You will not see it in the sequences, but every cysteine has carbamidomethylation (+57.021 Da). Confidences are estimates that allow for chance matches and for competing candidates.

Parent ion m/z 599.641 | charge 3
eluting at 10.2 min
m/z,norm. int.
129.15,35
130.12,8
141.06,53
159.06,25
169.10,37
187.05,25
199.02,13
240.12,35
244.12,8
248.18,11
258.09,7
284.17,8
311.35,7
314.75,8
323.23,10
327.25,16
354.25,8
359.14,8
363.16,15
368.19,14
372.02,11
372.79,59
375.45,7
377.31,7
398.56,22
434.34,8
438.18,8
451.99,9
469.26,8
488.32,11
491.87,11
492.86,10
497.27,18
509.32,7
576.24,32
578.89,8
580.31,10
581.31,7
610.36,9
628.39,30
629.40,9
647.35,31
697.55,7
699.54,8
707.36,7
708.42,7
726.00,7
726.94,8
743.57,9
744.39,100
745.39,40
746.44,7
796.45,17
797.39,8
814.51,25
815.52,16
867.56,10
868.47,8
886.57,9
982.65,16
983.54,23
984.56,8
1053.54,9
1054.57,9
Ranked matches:
* GEPTKTEAPAAPAAQETK: very strong
Formula: C76H125N21O29 | Monoisotopic mass: 1795.8952 Da | Cleavages seen: 12 of 17 | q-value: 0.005 | Precursor neutral mass: 1795.901 Da | Termini: one end was not made by the enzyme | Order not fixed by the main ion series: G1-E2, K5-E7, A14-Q15, T17-K18
Peak identities:
m/z 248.18: y2
m/z 377.31: y3
m/z 576.24: y5
m/z 647.35: y6
m/z 744.39: y7
m/z 886.57: y9
m/z 983.54: y10
m/z 1054.57: y11
m/z 707.36: y14^2+
m/z 187.05: b2
m/z 284.17: b3
m/z 814.51: b8
m/z 491.87: b10^2+
m/z 1053.54: b11
m/z 129.15: y1-H2O
m/z 359.14: y3-H2O
m/z 169.10: b2-H2O
m/z 796.45: b8-H2O
m/z 159.06: a2
m/z 745.39: y7 M+1
m/z 797.39: b8-H2O M+1
m/z 984.56: y10 M+1

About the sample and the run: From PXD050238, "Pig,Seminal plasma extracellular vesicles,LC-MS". The origin of the sample is Sus scrofa domesticus. Recorded for this sample: strain: Yorkshire; material: seminal plasma extracellular vesicles; extract: ultracentrifugation-isolated vesicles, urea lysis, FASP trypsin digest. Protein digestion was performed with trypsin. Tandem mass spectra were obtained on Orbitrap Fusion by means of HCD fragmentation. Fragment masses are of low resolution, good to about 0.5 m/z.